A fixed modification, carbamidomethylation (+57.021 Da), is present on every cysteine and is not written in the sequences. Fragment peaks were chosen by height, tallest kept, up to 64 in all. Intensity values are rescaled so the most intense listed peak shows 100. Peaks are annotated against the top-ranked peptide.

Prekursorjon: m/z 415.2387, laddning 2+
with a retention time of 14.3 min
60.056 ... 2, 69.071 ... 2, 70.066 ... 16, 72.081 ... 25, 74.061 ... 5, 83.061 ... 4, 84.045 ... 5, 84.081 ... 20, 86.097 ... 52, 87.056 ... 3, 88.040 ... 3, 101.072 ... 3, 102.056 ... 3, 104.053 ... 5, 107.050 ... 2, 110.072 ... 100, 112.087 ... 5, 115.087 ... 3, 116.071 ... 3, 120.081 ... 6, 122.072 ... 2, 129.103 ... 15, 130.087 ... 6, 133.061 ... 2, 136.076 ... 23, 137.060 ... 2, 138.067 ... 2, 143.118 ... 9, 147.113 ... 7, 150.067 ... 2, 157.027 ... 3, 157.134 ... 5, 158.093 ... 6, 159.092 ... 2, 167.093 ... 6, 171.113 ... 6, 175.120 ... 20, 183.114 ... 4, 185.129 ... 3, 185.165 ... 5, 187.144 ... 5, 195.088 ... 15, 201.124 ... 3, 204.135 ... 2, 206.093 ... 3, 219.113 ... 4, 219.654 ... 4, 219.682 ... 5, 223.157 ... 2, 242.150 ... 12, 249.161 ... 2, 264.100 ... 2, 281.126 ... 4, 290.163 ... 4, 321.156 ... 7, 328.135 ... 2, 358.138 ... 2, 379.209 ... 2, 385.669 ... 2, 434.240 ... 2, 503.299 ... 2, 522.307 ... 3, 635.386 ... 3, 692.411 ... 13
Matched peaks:
  175.120 y1
  522.307 y4
  635.386 y5
  692.411 y6
  195.088 b2
  379.209 b4
  158.093 y1-NH3
  321.156 y2-NH3
  434.240 y3-NH3
  290.163 b3-H2O
  167.093 a2
  143.118 int(GL-CO)
  157.134 int(LA-CO)
  171.113 int(GL)
  185.129 int(LA)
  242.150 int(GLA)
  86.097 L/I immonium
  110.072 H immonium
  112.087 R-NH3 immonium
  136.076 Y immonium
ID: HGLALYR (confidence 0.99)
Mods: none
Chemical formula: C38H60N12O9
Calculated mass: 828.4606 Da
Precursor error: +2.7 ppm
Matched intensity: 59%
Cleavages seen: 5 of 6
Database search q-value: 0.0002
Protein match: Elongator complex protein 1 (IKI3, Q06706)
Species: Saccharomyces cerevisiae
Precursor neutral mass: 828.463 Da

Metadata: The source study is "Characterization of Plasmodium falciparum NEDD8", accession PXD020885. Sample from Saccharomyces cerevisiae. Recorded for this sample: strain: BY4741; material: anti-HA immunoprecipitate of cell lysate; genotype: rub1 deletion expressing HA-tagged P. falciparum NEDD8; treatment: anti-HA immunoprecipitation; medium: YPD; extract: in-gel tryptic digest. Digestion protease: trypsin. The mass spectrometer used was Q Exactive HF, with HCD as the fragmentation method.